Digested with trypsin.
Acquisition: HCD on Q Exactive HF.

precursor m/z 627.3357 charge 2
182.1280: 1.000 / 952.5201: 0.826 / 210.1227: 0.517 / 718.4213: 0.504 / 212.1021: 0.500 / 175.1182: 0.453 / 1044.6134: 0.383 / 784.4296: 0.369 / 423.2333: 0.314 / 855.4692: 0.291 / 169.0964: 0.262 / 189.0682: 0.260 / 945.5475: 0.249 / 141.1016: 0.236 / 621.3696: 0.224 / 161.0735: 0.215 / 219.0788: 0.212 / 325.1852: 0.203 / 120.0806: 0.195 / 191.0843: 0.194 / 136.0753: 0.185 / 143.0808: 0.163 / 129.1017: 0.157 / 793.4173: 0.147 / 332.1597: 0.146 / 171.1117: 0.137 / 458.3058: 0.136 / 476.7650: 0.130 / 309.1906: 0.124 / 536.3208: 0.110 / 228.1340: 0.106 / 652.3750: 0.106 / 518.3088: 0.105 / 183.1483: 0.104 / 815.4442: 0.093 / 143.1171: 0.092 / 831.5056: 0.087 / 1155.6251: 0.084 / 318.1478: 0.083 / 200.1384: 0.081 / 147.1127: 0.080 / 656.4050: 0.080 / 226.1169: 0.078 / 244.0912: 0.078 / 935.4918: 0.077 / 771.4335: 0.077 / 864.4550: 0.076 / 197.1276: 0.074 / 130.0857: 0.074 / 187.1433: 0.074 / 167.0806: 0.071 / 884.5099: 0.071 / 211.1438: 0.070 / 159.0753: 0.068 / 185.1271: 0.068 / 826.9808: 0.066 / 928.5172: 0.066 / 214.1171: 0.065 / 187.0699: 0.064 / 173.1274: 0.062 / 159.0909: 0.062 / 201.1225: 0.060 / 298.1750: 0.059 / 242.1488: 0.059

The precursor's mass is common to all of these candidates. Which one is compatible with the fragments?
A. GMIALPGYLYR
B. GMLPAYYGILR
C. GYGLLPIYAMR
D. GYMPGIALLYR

Pick B, GMLPAYYGILR.

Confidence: almost certain
Peaks accounted for:
m/z 136.0753: immonium Y
m/z 161.0735: a2
m/z 175.1182: y1
m/z 189.0682: b2
m/z 332.1597: PAY internal
m/z 458.3058: y4
m/z 476.7650: y8^2
m/z 621.3696: y5
m/z 784.4296: y6
m/z 855.4692: y7
m/z 935.4918: y8-NH3
m/z 952.5201: y8